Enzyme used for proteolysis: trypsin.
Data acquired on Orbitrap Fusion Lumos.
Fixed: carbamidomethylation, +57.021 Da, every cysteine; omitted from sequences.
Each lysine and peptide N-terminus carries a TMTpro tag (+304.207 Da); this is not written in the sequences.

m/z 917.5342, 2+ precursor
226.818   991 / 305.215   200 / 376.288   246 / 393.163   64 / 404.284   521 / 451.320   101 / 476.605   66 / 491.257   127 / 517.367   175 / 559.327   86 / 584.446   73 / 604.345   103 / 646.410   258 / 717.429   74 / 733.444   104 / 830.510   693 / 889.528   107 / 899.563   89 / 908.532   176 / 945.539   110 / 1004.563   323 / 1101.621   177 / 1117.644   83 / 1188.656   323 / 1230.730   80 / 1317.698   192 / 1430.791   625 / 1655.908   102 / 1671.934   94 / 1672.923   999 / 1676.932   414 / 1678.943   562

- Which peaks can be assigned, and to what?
  830.510 [y8]; 1430.791 [y14]; 404.284 [b1]; 1188.656 [y12]; 1004.563 [b7]; 646.410 [b3]; 376.288 [a1]; 305.215 [tag ion]; 1317.698 [y13]; 1101.621 [y11]; 908.532 [p-H2O^2]; 517.367 [b2]; 491.257 [y5]; 945.539 [y9]; 889.528 [b6]; 733.444 [b4]; 604.345 [y6]; 1117.644 [b8]; 1230.730 [b9]; 717.429 [y7]

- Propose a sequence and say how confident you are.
  VLESGVDILIGTTGR (0.99)

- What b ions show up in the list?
  b1, b2, b3, b4, b6, b7, b8 and b9.

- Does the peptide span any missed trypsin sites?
  No missed sites.